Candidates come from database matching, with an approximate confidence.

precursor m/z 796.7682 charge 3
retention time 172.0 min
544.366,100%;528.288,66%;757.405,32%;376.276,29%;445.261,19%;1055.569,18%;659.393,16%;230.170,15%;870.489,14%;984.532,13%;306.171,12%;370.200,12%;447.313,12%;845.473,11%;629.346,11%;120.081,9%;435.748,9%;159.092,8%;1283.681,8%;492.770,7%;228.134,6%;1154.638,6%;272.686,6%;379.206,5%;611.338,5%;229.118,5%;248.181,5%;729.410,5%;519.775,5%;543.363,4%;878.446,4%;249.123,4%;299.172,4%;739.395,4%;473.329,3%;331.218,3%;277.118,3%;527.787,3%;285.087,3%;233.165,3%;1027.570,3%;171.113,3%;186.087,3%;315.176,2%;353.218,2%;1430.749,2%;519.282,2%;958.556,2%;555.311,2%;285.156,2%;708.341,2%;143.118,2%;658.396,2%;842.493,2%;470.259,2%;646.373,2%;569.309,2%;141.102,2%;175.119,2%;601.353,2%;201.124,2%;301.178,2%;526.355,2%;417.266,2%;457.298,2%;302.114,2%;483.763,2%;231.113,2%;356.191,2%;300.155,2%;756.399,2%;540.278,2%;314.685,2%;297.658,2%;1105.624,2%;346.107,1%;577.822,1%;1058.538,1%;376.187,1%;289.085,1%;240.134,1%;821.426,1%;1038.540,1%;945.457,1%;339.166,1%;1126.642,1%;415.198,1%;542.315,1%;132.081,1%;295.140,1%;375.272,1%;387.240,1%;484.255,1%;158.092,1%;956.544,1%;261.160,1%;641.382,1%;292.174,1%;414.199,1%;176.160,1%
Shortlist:
1. (tmt)-TNPSQLNAVEFLWDPAK(tmt)	confident
Molecular formula: C104[13C]8H172N24[15N]2O31 | Calculated mass: 2387.2891 Da | Mass error: -2.6 ppm | Intensity explained: 68% | Measured neutral mass: 2387.283 Da | Residues whose order the peaks leave open: none
Peak annotations: y1 (376.276), y2 (447.313), y3 (544.366), y3 2+ (272.686), y4 (659.393), y5 (845.473), y6 (958.556), y7 (1105.624), b1 (331.218), b2 (445.261), b3 (542.315), b4 (629.346), b5 (757.405), b6 (870.489), b7 (984.532), b8 (1055.569), b9 (1154.638), b10 (1283.681), b11 (1430.749), y3-H2O (526.355), y4-H2O (641.382), b4-H2O (611.338), b5-H2O (739.395), b8-NH3 (1038.540), a2 (417.266), a4 (601.353), a5 (729.410), a6 (842.493), a8 (1027.570), a9 (1126.642), internal AV-CO (143.118), internal NA-CO (158.092), internal AV (171.113), internal NA (186.087), internal VE-CO (201.124), internal LN (228.134), internal VE (229.118), internal FL-CO (233.165), internal EF-CO (249.123), internal FL (261.160), internal EF (277.118), internal NAV (285.156), internal LNA (299.172), internal AVE (300.155), internal WD (302.114), internal QLN (356.191), internal VEF (376.187), internal NAVE (414.199), internal LWD (415.198), internal PSQLN (540.278), Imm-F (120.081), Imm-W (159.092), whole tag (230.170)

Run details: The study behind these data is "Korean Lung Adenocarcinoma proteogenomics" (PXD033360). Organism(s): Homo sapiens. Sample conditions: material: lung tissue; clinical group: never-smoker lung adenocarcinoma without EGFR or ALK alteration; extract: tryptic peptides, high-pH reversed-phase fraction, global proteome; fraction: 2. The peptides result from digestion with trypsin. Setup: Q Exactive, HCD.